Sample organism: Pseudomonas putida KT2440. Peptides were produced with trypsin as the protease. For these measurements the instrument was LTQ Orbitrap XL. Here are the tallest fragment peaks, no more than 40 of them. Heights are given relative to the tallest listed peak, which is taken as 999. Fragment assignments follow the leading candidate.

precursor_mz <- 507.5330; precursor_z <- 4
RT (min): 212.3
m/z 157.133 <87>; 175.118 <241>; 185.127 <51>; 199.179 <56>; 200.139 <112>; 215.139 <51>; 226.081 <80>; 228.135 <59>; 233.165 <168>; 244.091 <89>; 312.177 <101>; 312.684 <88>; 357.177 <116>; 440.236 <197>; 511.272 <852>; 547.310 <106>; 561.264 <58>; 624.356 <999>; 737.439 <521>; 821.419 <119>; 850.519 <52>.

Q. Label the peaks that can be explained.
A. 157.133 internal-AL-CO, 175.118 y1, 185.127 internal-AL, 200.139 internal-NL-CO, 226.081 internal-EN-H2O, 228.135 internal-NL, 233.165 a2, 244.091 internal-EN, 312.177 y2, 312.684 y5++, 357.177 internal-LEN, 440.236 y3, 511.272 y4, 547.310 y9++, 624.356 y5, 737.439 y6, 821.419 b7, 850.519 y7

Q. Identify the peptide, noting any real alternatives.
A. LFKEMTALENLLIAQHR
P(correct): 0.99
Next best: none

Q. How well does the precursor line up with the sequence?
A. Calc. m/z 507.5331, error -0.2 ppm.

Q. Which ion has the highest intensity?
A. m/z 624.356 is assigned as y5, that is, the last 5 residues (IAQHR), charge 1+.